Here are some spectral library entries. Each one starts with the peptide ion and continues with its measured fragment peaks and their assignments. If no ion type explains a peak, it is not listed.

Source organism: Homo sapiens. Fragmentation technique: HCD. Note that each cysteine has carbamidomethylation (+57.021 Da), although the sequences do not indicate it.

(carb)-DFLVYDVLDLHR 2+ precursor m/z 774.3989
m=110.072;h=51 imm H
m=120.081;h=999 imm F
m=136.076;h=42 imm Y
m=159.040;h=27 b1
m=175.119;h=213 y1
m=185.165;h=42 int. LV-28
m=213.160;h=22 int. LV
m=233.165;h=49 int. FL-28
m=251.151;h=26 int. LH
m=261.160;h=41 int. FL
m=278.114;h=69 a2
m=279.098;h=26 int. YD
m=288.098;h=21 b2-18
m=295.152;h=66 y2-17
m=306.109;h=799 b2
m=312.178;h=71 y2
m=328.187;h=19 int. DVL
m=378.166;h=50 int. VYD
m=391.198;h=63 a3
m=408.236;h=34 y3-17
m=419.193;h=291 b3
m=425.262;h=309 y3
m=518.262;h=32 b4
m=523.263;h=27 y4-17
m=540.290;h=69 y4
m=653.374;h=89 y5
m=752.443;h=245 y6
m=850.444;h=25 y7-17
m=867.471;h=178 y7
m=1013.509;h=23 y8-17
m=1030.534;h=360 y8
m=1129.602;h=157 y9
Confidence: 99%

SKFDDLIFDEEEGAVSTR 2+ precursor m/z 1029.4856
m=175.119;h=47 y1
m=198.123;h=37 b2-18
m=216.134;h=187 b2
m=344.144;h=38 int. DDL
m=345.191;h=64 b3-18
m=363.199;h=283 b3
m=378.128;h=110 int. FDD
m=462.265;h=73 y4
m=478.228;h=177 b4
m=491.212;h=103 int. FDDL
m=533.302;h=34 y5
m=575.246;h=50 b5-18
m=590.324;h=197 y6
m=593.255;h=209 b5
m=678.342;h=56 a6
m=688.327;h=81 b6-18
m=706.338;h=217 b6
m=719.365;h=120 y7
m=791.427;h=84 a7
m=801.412;h=68 b7-18
m=819.422;h=303 b7
m=848.407;h=133 y8
m=959.437;h=33 y9-18
m=966.489;h=91 b8
m=977.450;h=285 y9
m=1020.482;h=77 prec-18^2
m=1081.516;h=74 b9
m=1092.477;h=383 y10
m=1239.545;h=999 y11
m=1352.628;h=445 y12
m=1465.713;h=179 y13
m=1580.736;h=110 y14
m=1695.767;h=151 b15
m=1842.837;h=131 y16
Confidence: 99%

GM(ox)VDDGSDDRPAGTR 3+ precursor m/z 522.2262
m=141.066;h=107 b2-64
m=175.120;h=44 y1
m=205.064;h=492 b2
m=304.134;h=44 b3
m=329.193;h=182 y6^2
m=386.707;h=445 y7^2
m=487.737;h=34 y9^2
m=500.894;h=318 prec-64^3
m=501.283;h=69 y5
m=516.247;h=454 y10^2
m=573.761;h=440 y11^2
m=622.270;h=34 y12-18^2
m=622.770;h=36 y12-18^2 isotope
m=631.274;h=792 y12^2
m=680.808;h=999 y13^2
Confidence: 99%

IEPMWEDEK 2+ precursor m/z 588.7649
m=129.102;h=60 y1-18
m=147.113;h=45 y1
m=159.091;h=94 imm W
m=201.105;h=165 int. PM-28
m=215.138;h=551 a2
m=229.100;h=156 int. PM
m=243.133;h=256 b2
m=258.143;h=99 y2-18
m=276.155;h=197 y2
m=316.127;h=24 int. WE
m=391.179;h=44 y3
m=415.179;h=43 int. PMW
m=431.156;h=36 int. WED
m=467.701;h=632 y7^2
m=520.224;h=122 y4
m=544.222;h=39 int. EPMW
m=659.248;h=231 int. PMWED
m=706.298;h=411 y5
m=788.290;h=33 int. PMWEDE
m=837.344;h=276 y6
m=916.384;h=32 y7-18
m=934.393;h=999 y7
m=1045.427;h=45 y8-18
Confidence: 99%